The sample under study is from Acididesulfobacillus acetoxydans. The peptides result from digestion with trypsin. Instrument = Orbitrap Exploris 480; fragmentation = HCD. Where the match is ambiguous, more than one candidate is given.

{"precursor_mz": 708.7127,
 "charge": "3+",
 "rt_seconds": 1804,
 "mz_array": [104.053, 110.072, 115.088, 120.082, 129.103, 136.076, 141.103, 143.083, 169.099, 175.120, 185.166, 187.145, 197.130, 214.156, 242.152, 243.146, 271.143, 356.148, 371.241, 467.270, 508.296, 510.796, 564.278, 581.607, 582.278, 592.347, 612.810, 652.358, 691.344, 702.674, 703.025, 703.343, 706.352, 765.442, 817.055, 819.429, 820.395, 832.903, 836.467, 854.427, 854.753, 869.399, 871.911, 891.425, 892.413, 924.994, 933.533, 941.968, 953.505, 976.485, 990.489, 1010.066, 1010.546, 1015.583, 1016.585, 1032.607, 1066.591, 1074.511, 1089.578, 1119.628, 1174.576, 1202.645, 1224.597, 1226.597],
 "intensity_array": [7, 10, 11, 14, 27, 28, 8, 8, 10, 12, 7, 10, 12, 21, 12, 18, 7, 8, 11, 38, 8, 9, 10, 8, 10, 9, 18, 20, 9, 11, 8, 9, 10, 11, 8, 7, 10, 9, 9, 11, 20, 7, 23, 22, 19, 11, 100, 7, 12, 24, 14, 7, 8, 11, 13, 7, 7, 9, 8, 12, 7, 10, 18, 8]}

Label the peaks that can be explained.
y(1) +R 175.120
y(3) +PV 371.241
y(4) +H 508.296
y(6) +GS 652.358
y(7) +L 765.442
y(8) +A 836.467
y(9) +P 933.533
y(9) 2+ 467.270
y(10) +V 1032.607
y(11) +S 1119.628
b(2) +QI 242.152
b(8) 892.413
y(10)-NH3 1015.583
b(10)-H2O 1074.511
b(11)-NH3 1174.576
a(2) 214.156
internal PA-CO 141.103
internal PA 169.099
internal VP 197.130
Imm-H 110.072
Imm-F 120.082
y(10)-NH3 isotope 1016.585

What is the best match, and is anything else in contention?
QIASFETDLSVPALGSHPVR
Posterior probability: 0.99

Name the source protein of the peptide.
Pyridoxal 5'-phosphate synthase subunit PdxT (pdxT, A0A8S0XUY0), residues 104 to 123.

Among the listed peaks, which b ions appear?
b2 and b8.

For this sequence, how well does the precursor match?
The computed m/z is 708.7076; the error is therefore +7.1 ppm.